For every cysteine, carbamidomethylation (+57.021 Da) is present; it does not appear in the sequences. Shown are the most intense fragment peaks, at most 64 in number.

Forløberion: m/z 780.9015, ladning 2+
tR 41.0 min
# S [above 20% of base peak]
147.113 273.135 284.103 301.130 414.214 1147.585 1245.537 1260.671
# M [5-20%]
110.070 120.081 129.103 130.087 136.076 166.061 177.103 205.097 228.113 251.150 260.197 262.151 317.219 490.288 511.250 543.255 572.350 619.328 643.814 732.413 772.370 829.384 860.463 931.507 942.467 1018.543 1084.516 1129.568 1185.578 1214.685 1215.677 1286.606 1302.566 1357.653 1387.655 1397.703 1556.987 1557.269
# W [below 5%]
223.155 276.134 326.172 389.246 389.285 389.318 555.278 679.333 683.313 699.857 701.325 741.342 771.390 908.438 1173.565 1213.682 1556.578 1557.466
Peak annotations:
147.113 → y1 +K
260.197 → y2 +I
490.288 → y4 +TE
619.328 → y5 +E
732.413 → y6 +L
931.507 → y8 +AQ
1018.543 → y9 +S
1147.585 → y10 +E
1260.671 → y11 +L
301.130 → b2 +YH
414.214 → b3 +L
543.255 → b4 +E
701.325 → b6 +SA
829.384 → b7 +Q
942.467 → b8 +L
129.103 → y1-H2O
130.087 → y1-NH3
1129.568 → y10-H2O
683.313 → b6-H2O
273.135 → a2
223.155 → int. HL-CO
251.150 → int. HL
110.070 → imm H
136.076 → imm Y
Possible sequences:
#1 YHLESAQLETEIK [99%]
Modifications: none
Chemical formula: C69H109N17O24
Theoretical neutral mass: 1559.7831 Da
Error: +3.4 ppm
Share of listed intensity explained: 59%
Bond coverage: 10 of 12
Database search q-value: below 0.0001
Neutral mass: 1559.788 Da

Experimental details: The sample: organism: Treponema phagedenis; material: cell pellet. Proteins were digested with trypsin. MS/MS acquired on Q Exactive.